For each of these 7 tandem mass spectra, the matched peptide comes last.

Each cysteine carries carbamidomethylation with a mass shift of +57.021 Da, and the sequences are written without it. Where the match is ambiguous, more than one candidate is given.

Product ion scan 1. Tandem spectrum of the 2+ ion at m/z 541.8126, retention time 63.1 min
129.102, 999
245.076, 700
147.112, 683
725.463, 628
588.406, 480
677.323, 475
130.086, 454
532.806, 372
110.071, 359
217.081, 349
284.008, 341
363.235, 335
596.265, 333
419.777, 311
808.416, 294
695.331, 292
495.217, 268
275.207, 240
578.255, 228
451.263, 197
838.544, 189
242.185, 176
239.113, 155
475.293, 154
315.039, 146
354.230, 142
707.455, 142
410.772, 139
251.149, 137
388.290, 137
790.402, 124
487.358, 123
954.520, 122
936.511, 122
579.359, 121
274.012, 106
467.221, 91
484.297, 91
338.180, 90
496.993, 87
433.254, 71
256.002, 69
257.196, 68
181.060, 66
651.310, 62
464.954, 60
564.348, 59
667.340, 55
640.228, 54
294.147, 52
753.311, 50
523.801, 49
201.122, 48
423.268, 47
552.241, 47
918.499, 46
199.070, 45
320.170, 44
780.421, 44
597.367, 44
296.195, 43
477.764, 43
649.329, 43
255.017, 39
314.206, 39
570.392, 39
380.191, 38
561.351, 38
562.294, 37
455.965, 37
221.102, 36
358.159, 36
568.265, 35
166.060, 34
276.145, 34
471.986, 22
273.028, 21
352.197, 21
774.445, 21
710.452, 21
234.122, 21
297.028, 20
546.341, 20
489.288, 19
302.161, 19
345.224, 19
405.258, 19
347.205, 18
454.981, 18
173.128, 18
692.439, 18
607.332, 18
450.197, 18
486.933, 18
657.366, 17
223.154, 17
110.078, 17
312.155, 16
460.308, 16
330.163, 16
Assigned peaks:
* 147.11 = y1 +K
* 275.21 = y2 +K
* 388.29 = y3 +L
* 487.36 = y4 +V
* 588.41 = y5 +T
* 725.46 = y6 +H
* 363.24 = y6^2
* 838.54 = y7 +I
* 419.78 = y7^2
* 484.30 = y8^2 +E
* 245.08 = b2 +DE
* 358.16 = b3 +I
* 495.22 = b4 +H
* 596.27 = b5 +T
* 695.33 = b6 +V
* 808.42 = b7 +L
* 936.51 = b8 +K
* 129.10 = y1-18
* 130.09 = y1-17
* 257.20 = y2-18
* 570.39 = y5-18
* 707.46 = y6-18
* 354.23 = y6-18^2
* 410.77 = y7-18^2
* 475.29 = y8-18^2
* 578.26 = b5-18
* 677.32 = b6-18
* 790.40 = b7-18
* 918.50 = b8-18
* 217.08 = a2
* 330.16 = a3
* 467.22 = a4
* 667.34 = a6
* 780.42 = a7
* 532.81 = prec-18^2
* 173.13 = TV-28 internal
* 201.12 = TV internal
* 221.10 = HT-18 internal
* 223.15 = IH-28 internal
* 239.11 = HT internal
* 242.19 = LK internal
* 251.15 = IH internal
* 296.20 = TVL-18 internal
* 314.21 = TVL internal
* 320.17 = HTV-18 internal
* 338.18 = HTV internal
* 352.20 = IHT internal
* 380.19 = EIH internal
* 451.26 = IHTV internal
* 110.07 = H immonium
Top candidate: DEIHTVLKK
Certainty: very high
Alternative assignments: none
Calculated mass: 1081.6132 Da

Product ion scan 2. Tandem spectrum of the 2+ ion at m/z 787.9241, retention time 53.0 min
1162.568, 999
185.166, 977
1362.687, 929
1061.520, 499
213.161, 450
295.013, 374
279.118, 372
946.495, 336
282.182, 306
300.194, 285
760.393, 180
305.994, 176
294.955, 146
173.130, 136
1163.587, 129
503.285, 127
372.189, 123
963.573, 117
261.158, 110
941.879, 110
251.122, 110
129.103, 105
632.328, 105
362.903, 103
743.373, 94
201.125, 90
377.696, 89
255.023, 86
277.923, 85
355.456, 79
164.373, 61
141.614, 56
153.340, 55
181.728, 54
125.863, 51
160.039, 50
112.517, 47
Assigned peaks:
* 261.16 = y2 +NK
* 503.29 = y4 +LE
* 632.33 = y5 +E
* 760.39 = y6 +Q
* 946.50 = y8 +SV
* 1061.52 = y9 +D
* 1162.57 = y10 +T
* 1362.69 = y12 +SL
* 213.16 = b2 +VI
* 300.19 = b3 +S
* 129.10 = y1-18
* 372.19 = y3-18
* 743.37 = y6-17
* 282.18 = b3-18
* 185.17 = a2
* 173.13 = IS-28 internal
* 201.13 = IS internal
Top candidate: VISLTDSVQELENK
Certainty: very high
Alternative assignments: none
Calculated mass: 1573.8199 Da

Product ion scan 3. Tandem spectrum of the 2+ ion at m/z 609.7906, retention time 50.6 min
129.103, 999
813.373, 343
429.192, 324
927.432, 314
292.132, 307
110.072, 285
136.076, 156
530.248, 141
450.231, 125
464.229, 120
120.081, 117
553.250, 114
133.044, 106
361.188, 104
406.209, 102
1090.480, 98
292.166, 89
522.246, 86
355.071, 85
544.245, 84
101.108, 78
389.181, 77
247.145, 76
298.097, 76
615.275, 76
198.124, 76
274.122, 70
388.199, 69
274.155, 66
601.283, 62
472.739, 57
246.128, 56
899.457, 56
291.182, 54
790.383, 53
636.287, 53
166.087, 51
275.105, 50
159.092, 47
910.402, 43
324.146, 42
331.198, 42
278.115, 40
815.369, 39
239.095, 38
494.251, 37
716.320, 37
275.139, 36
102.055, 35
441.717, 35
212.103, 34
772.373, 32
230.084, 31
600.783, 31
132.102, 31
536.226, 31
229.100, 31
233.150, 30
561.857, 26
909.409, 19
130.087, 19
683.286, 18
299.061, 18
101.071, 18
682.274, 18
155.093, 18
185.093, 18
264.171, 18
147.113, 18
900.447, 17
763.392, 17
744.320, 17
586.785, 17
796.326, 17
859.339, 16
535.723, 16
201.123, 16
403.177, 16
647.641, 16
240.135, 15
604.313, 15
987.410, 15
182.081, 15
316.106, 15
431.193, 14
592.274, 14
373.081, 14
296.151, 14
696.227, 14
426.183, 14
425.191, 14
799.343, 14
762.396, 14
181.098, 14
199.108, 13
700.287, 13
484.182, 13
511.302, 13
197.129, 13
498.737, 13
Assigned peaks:
* 132.10 = y1 +I
* 292.13 = y2 +C
* 429.19 = y3 +H
* 615.28 = y4 +W
* 716.32 = y5 +T
* 813.37 = y6 +P
* 1090.48 = y8 +YN
* 292.17 = b2 +KY
* 406.21 = b3 +N
* 604.31 = b5 +PT
* 790.38 = b6 +W
* 464.23 = b7^2 +H
* 544.25 = b8^2 +C
* 274.12 = y2-18
* 909.41 = y7-18
* 274.16 = b2-18
* 275.14 = b2-17
* 388.20 = b3-18
* 389.18 = b3-17
* 772.37 = b6-18
* 101.11 = a1
* 264.17 = a2
* 762.40 = a6
* 600.78 = prec-18^2
* 601.28 = prec-17^2
* 181.10 = PT-18 internal
* 199.11 = PT internal
* 212.10 = NP internal
* 278.12 = YN internal
* 296.15 = WH-28 internal
* 298.10 = HC internal
* 324.15 = WH internal
* 425.19 = TWH internal
* 522.25 = PTWH internal
* 682.27 = PTWHC internal
* 110.07 = H immonium
* 133.04 = C(cam) immonium
* 136.08 = Y immonium
* 159.09 = W immonium
Top candidate: KYNPTWHCI
Certainty: very high
Alternative assignments: none
Calculated mass: 1217.5652 Da

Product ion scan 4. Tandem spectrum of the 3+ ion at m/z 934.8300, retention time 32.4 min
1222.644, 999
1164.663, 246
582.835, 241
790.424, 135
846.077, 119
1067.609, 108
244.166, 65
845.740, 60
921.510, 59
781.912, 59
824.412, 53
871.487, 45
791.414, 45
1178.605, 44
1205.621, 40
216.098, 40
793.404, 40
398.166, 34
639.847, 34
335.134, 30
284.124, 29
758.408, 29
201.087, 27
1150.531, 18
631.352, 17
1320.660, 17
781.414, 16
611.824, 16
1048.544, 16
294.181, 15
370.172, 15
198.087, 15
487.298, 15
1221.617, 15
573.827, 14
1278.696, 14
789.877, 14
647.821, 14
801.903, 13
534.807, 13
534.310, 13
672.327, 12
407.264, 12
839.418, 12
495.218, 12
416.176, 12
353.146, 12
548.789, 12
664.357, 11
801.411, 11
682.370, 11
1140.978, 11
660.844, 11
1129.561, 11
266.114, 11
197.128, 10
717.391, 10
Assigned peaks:
* 244.17 = y2 +PK
* 758.41 = y6
* 871.49 = y7 +I
* 1067.61 = y9 +PV
* 534.31 = y9^2
* 1164.66 = y10 +P
* 582.84 = y10^2
* 1278.70 = y11 +N
* 639.85 = y11^2
* 790.42 = y14^2 +EAT
* 573.83 = y10-18^2
* 631.35 = y11-17^2
* 717.39 = y13-17^2
* 781.41 = y14-18^2
* 781.91 = y14-17^2
* 1205.62 = b10-18
* 294.18 = PPV internal
* 407.26 = PPVI internal
* 416.18 = EATN internal
Top candidate: LSDFISYLQREATNPPVIQEEKPK
Certainty: high
Alternative assignments: none
Calculated mass: 2801.4600 Da

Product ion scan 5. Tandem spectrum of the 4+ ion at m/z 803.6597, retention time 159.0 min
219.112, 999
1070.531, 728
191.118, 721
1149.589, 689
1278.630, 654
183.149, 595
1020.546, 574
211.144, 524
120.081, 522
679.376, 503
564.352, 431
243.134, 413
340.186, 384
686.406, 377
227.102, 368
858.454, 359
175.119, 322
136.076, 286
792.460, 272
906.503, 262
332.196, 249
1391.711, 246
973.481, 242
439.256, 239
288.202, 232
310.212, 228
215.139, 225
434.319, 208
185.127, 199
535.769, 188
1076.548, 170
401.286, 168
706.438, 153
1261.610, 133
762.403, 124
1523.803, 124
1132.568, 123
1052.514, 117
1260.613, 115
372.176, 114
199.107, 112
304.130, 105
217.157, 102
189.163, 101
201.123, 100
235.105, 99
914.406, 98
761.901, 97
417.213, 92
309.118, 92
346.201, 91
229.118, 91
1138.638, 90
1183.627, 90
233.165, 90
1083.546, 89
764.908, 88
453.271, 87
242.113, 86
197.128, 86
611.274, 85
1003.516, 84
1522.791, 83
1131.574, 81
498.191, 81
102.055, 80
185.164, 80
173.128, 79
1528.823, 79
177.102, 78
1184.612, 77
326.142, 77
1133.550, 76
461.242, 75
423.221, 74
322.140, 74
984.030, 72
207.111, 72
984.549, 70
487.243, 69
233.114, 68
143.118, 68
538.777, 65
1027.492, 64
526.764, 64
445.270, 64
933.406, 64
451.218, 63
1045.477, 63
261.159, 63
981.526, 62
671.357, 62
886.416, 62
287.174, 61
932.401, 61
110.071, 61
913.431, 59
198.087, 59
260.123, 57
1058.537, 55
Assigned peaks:
* 175.12 = y1 +R
* 288.20 = y2 +I
* 401.29 = y3 +I
* 564.35 = y4 +Y
* 679.38 = y5 +D
* 792.46 = y6 +L
* 906.50 = y7 +N
* 1020.55 = y8 +N
* 1149.59 = y9 +E
* 1278.63 = y10 +E
* 1391.71 = y11 +L
* 1003.52 = y8-17
* 1131.57 = y9-18
* 1132.57 = y9-17
* 1260.61 = y10-18
* 1261.61 = y10-17
* 1045.48 = b9-17
* 143.12 = a1
* 332.20 = AFL internal
* 372.18 = LEE internal
* 461.24 = AFLE internal
* 102.06 = E immonium
* 120.08 = F immonium
* 136.08 = Y immonium
Top candidate: (ac)-KRGVSCQFGPDVTKAFLEENNLDYIIR
Certainty: high
Alternative assignments: none
Calculated mass: 3210.6132 Da

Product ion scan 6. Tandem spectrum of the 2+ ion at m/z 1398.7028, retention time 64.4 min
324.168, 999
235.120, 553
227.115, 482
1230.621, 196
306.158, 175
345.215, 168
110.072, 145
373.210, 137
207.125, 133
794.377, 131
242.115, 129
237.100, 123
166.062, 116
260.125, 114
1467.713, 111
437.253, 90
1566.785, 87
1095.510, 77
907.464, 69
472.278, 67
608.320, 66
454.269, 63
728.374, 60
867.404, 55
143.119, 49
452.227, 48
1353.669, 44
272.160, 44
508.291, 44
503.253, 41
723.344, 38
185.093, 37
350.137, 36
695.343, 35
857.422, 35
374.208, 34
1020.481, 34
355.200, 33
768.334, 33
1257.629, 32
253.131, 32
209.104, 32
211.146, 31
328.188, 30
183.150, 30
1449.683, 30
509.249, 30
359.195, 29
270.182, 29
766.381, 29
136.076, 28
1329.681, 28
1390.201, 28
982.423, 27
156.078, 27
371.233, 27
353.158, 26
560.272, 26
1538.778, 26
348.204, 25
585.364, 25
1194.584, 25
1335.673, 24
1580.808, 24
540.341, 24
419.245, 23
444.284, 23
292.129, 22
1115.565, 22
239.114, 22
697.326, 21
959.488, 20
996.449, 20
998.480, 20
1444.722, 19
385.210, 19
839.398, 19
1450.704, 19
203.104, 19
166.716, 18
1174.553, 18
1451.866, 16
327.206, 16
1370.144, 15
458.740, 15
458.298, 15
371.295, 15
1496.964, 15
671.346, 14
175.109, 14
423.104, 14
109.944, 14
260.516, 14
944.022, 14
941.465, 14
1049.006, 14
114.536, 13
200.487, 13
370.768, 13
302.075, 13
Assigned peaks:
* 227.12 = y2 +HA
* 324.17 = y3 +P
* 437.25 = y4 +L
* 508.29 = y5 +A
* 728.37 = y7 +GY
* 857.42 = y8 +E
* 1020.48 = y9 +Y
* 1230.62 = y11 +PI
* 1329.68 = y12 +V
* 1049.01 = y20^2
* 203.10 = b2 +TT
* 260.13 = b3 +G
* 373.21 = b4 +I
* 472.28 = b5 +V
* 585.36 = b6 +L
* 1115.57 = b12
* 1353.67 = b14 +TH
* 1467.71 = b15 +N
* 1566.79 = b16 +V
* 209.10 = y2-18
* 306.16 = y3-18
* 419.25 = y4-18
* 185.09 = b2-18
* 242.12 = b3-18
* 355.20 = b4-18
* 454.27 = b5-18
* 941.47 = b10-18
* 998.48 = b11-18
* 175.11 = a2
* 345.22 = a4
* 444.28 = a5
* 1538.78 = a16
* 1390.20 = prec-17^2
* 183.15 = PI-28 internal
* 207.13 = PH-28 internal
* 211.15 = PI internal
* 235.12 = PH internal
* 239.11 = TH internal
* 270.18 = GIV internal
* 272.16 = TGI internal
* 292.13 = GYA internal
* 328.19 = VLD internal
* 348.20 = LPH internal
* 350.14 = YEG internal
* 353.16 = THN internal
* 371.23 = TGIV internal
* 374.21 = PIY internal
* 452.23 = VTHN internal
* 503.25 = PIYE internal
* 560.27 = PIYEG internal
* 110.07 = H immonium
* 136.08 = Y immonium
Top candidate: TTGIVLDSGDGVTHNVPIYEGYALPHA
Certainty: very high
Alternative assignments: none
Calculated mass: 2795.3766 Da

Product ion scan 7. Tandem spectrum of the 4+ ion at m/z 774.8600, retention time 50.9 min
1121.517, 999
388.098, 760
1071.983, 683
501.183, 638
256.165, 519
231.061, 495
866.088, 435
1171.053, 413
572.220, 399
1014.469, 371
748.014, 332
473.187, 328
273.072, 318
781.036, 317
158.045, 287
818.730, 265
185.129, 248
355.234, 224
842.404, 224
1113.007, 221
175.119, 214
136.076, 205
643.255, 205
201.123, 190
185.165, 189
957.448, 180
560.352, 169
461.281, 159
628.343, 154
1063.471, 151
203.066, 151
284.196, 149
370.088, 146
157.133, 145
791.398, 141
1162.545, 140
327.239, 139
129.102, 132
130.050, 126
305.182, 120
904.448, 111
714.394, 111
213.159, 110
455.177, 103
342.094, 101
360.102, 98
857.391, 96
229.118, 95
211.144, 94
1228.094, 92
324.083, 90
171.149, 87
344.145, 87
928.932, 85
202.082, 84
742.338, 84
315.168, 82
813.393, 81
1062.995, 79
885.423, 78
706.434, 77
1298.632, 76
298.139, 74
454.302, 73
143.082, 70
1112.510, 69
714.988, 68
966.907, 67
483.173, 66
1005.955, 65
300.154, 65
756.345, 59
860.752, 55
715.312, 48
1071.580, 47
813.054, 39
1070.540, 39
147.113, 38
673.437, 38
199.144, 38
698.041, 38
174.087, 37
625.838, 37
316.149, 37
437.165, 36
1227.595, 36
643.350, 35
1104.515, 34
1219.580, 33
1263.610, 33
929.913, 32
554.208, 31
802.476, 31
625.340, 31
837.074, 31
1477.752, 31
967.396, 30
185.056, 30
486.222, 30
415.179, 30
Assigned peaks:
* 791.40 = y15^2
* 885.42 = y17^2 +GM
* 928.93 = y18^2 +S
* 957.45 = y19^2 +G
* 1014.47 = y20^2 +N
* 1071.98 = y21^2 +D
* 714.99 = y21^3
* 1121.52 = y22^2 +V
* 748.01 = y22^3
* 1171.05 = y23^2 +V
* 781.04 = y23^3
* 1227.60 = y24^2 +L
* 818.73 = y24^3
* 842.40 = y25^3 +A
* 1298.63 = y26^2 +A
* 866.09 = y26^3
* 158.05 = b1 +(ac)-D
* 273.07 = b2 +D
* 388.10 = b3 +D
* 501.18 = b4 +I
* 572.22 = b5 +A
* 643.26 = b6 +A
* 756.35 = b7 +L
* 643.35 = y6-17
* 1005.96 = y20-17^2
* 1063.47 = y21-17^2
* 1112.51 = y22-18^2
* 1113.01 = y22-17^2
* 1162.55 = y23-17^2
* 370.09 = b3-18
* 483.17 = b4-18
* 554.21 = b5-18
* 130.05 = a1
* 360.10 = a3
* 143.08 = AA internal
* 157.13 = IA-28 internal
* 171.15 = VV-28 internal
* 185.13 = IA internal
* 185.17 = LV-28 internal
* 199.14 = VV internal
* 202.08 = GSG internal
* 203.07 = DD-28 internal
* 213.16 = LV internal
* 231.06 = DD internal
* 256.17 = IAA internal
* 355.23 = AALV internal
* 1228.09 = y24^2 iso1
Top candidate: (ac)-DDDIAALVVDNGSGMCKAGFAGDDAPRAVF
Certainty: high
Alternative assignments: none
Calculated mass: 3095.3965 Da

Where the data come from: Sample origin: Homo sapiens. Fragmentation was done with HCD.